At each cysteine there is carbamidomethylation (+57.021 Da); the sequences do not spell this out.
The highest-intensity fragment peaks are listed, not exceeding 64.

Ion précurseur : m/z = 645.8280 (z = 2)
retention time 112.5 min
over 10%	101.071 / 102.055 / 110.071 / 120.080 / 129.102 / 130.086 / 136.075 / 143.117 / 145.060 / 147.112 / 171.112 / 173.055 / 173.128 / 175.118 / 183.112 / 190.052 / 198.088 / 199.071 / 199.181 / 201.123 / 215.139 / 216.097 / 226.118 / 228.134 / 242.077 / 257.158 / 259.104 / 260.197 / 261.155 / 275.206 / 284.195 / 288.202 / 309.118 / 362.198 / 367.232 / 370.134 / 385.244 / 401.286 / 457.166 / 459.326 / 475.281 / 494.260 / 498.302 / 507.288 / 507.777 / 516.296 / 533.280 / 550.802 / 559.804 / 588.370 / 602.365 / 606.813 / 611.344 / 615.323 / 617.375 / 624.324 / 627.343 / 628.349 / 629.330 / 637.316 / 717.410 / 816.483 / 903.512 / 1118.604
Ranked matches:
1. (+43.01)-ESQSVEEALKK - very high
Modifications: carbamylation on the N-terminus; Molecular formula: C53H91N15O22; Monoisotopic mass: 1289.6463 Da; Precursor mass error: -3.8 ppm; Backbone bonds with an ion: 8 of 10; From protein: GMP synthase [glutamine-hydrolyzing] (GMPS, P49915); Measured neutral mass: 1289.641 Da; Order taken from the database: S2-Q3, A8-L9
Explained peaks:
immonium Q 101.071
immonium E 102.055
y1-H2O 129.102
y1-NH3 130.086
a1 145.060
y1 147.112
b1 173.055
b2-H2O 242.077
y2 275.206
b3-H2O 370.134
b4-H2O 457.166
y4 459.326
y9-H2O²⁺ 507.288
y9-NH3²⁺ 507.777
y10-H2O²⁺ 550.802
y10²⁺ 559.804
y5 588.370
precursor-NH3²⁺ 637.316
y6 717.410
y7 816.483
y8 903.512
y10 1118.604

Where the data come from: The sample derives from Homo sapiens. Sample details: material: glioblastoma cell line cells. Note that fragmentation was by HCD.